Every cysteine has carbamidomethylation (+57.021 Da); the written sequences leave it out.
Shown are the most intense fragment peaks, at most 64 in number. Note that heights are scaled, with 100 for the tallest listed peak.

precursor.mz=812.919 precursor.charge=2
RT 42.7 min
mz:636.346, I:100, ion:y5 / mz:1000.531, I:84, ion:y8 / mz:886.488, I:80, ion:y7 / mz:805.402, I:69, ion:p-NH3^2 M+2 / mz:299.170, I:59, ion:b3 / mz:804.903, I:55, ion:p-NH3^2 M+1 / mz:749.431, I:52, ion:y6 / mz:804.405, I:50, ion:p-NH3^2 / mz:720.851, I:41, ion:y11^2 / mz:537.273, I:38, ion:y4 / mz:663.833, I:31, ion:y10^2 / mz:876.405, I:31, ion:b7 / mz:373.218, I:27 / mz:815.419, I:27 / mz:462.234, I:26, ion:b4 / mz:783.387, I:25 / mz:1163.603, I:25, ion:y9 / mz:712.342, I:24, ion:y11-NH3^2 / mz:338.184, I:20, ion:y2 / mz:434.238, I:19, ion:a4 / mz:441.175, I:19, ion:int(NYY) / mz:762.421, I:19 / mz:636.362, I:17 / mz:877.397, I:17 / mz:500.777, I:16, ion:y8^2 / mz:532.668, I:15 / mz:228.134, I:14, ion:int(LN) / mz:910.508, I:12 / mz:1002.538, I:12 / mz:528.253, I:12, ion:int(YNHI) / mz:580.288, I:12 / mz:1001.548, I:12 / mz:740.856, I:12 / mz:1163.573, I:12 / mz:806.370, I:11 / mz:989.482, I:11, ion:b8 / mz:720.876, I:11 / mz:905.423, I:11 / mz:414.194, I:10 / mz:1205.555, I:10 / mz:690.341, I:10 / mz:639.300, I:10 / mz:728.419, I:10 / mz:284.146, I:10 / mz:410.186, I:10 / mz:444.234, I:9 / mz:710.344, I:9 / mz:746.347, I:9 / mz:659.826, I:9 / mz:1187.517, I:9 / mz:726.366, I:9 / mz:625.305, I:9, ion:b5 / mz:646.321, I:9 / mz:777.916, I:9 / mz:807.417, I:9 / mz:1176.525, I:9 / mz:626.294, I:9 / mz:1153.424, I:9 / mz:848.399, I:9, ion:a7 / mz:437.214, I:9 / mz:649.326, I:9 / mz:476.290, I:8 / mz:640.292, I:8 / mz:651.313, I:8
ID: ALNYYNHIVQAYR, secure, 99%
Mods: none
Matched intensity: 65%
Cleavages seen: 9 of 12
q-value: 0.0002
Precursor neutral mass: 1623.823 Da
Stretches of unproven order: A1-L2, Q10-A11, Y12-R13

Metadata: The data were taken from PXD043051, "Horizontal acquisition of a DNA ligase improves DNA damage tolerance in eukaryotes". The sample was sourced from Adineta vaga. Experimental condition: material: whole animal soluble protein extract. Digested with trypsin. Acquisition was done on timsTOF Pro.